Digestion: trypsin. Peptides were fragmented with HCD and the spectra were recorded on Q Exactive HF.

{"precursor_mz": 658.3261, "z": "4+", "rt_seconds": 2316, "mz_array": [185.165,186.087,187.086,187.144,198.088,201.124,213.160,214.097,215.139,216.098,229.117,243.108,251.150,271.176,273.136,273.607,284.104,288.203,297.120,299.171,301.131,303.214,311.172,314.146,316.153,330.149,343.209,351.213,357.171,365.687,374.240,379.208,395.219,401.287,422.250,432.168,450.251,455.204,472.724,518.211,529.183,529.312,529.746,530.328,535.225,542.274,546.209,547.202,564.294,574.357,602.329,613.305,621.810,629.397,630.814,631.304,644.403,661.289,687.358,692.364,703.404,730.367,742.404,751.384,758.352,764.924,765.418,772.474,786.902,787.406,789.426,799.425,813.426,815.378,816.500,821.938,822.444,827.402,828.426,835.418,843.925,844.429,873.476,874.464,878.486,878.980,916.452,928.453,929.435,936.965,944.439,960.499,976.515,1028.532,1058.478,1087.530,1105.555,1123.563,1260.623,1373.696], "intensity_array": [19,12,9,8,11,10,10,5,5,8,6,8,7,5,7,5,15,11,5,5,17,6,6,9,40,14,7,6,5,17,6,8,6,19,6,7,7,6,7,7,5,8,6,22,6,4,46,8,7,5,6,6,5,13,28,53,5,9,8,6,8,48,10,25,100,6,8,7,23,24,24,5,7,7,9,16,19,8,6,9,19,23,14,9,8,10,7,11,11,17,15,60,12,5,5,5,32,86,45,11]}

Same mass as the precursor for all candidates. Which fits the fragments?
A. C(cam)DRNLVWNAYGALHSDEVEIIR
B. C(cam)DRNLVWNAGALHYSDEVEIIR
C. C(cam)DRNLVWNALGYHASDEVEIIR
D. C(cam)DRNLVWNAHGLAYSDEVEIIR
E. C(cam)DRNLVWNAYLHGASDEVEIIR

The answer is B.

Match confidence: firm
Fragment ions: 758.35 is b6, 1123.56 is y9, 960.50 is y8, 730.37 is a6, 546.21 is b4, 1260.62 is y10, 1105.56 is y9-H2O, 630.81 is y10++, 751.38 is y13++, 787.41 is y14++ isotope, 786.90 is y14++, 844.43 is y15++ isotope, 530.33 is y4, 185.17 is int LV-CO, 843.93 is y15++, 401.29 is y3, 936.97 is y16++, 301.13 is int WN, 944.44 is b7, 873.48 is y7, 330.15 is b5++, 629.40 is y5, 186.09 is int NA, 1373.70 is y11, 928.45 is y16-NH3++, 288.20 is y2, 201.12 is int EV-CO, 213.16 is int LV, 835.42 is y15-NH3++, 314.15 is int NAGA, 379.21 is int GALH, 687.36 is y11++, 243.11 is int NAG, 432.17 is b3, 251.15 is int LH, 518.21 is a4, 273.14 is int WN-CO, 472.72 is b7++, 529.75 is b8++, 229.12 is int EV, 273.61 is b4++, 529.18 is b4-NH3, 1058.48 is b8, 271.18 is y2-NH3, 621.81 is y10-H2O++